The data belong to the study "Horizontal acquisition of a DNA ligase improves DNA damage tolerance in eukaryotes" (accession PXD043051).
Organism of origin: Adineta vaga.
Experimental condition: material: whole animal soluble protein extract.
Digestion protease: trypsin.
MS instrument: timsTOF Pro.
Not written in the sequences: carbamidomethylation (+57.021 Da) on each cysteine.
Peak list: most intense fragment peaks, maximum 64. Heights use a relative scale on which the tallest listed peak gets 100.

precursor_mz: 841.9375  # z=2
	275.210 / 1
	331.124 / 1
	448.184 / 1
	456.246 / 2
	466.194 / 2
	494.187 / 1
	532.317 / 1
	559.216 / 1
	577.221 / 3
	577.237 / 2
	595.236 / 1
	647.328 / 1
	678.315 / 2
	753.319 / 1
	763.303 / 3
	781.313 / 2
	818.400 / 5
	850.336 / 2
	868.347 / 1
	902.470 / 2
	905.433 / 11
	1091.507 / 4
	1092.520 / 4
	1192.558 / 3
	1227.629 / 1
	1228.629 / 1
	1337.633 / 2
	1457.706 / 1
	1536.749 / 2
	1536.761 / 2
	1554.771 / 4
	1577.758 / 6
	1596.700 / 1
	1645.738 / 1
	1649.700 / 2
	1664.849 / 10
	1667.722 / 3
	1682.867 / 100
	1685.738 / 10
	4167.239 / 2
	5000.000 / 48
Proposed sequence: KPTEPLDTYFTDKK
ID confidence: fairly confident
PTMs: none
Molecular formula: C77H119N17O25
Monoisotopic mass: 1681.8563 Da
Bonds covered: 7 of 13
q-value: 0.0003
Observed mass: 1681.860 Da
Annotation: {"275.210": "y2", "456.246": "b4", "647.328": "b11++", "902.470": "y7", "1227.629": "y10", "1228.629": "y10 M+1", "1457.706": "y12", "1536.761": "b13", "1554.771": "y13", "1682.867": "parent"}